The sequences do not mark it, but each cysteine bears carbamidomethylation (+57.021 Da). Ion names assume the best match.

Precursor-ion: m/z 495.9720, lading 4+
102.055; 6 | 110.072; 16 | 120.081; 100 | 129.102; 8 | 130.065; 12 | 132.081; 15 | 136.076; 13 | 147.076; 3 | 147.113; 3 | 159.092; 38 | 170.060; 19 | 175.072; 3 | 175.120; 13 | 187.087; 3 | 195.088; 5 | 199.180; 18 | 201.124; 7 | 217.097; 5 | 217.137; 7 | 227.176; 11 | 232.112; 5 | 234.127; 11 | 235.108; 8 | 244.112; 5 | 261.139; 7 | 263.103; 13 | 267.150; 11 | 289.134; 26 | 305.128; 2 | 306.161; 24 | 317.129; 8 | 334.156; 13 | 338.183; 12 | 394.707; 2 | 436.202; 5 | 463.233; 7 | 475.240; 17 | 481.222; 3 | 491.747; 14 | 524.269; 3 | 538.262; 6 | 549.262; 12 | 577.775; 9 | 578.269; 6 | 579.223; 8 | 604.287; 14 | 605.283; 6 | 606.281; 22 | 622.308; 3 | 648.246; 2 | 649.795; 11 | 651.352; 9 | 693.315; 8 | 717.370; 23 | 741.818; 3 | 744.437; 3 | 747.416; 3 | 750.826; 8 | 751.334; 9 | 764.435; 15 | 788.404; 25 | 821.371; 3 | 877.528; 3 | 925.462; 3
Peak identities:
175.120 → y1 +R
338.183 → y2 +Y
475.240 → y3 +H
604.287 → y4 +E
717.370 → y5 +L
788.404 → y6 +A
394.707 → y6²⁺
925.462 → y7 +H
463.233 → y7²⁺
491.747 → y8²⁺ +G
549.262 → y9²⁺ +N[Deamidated]
577.775 → y10²⁺ +G
606.281 → y11²⁺ +G
649.795 → y12²⁺ +S
693.315 → y13²⁺ +S
750.826 → y14²⁺ +D
334.156 → b2 +WF
481.222 → b3 +F
741.818 → y14-H2O²⁺
306.161 → a2
147.076 → int SS-CO
175.072 → int SS
195.088 → int GH
235.108 → int FD-CO
263.103 → int FD
102.055 → imm. E
110.072 → imm. H
120.081 → imm. F
136.076 → imm. Y
159.092 → imm. W
751.334 → y14²⁺+i
Candidates, best first:
1. WFFDSSGGN[Deamidated]GHALEHYR: 99%
Calculated mass: 1979.8551 Da; Precursor error: +1.9 ppm; Bond coverage: 15 of 16; Protein match: Ubiquitin carboxyl-terminal hydrolase 13 (USP13, Q92995); Precursor neutral mass: 1979.859 Da; Order not shown by the fragments: W1-F2

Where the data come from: The sample comes from Homo sapiens. Sample details: strain: MCF7; material: cell line. Protease for the digest: trypsin. Dissociation method: HCD.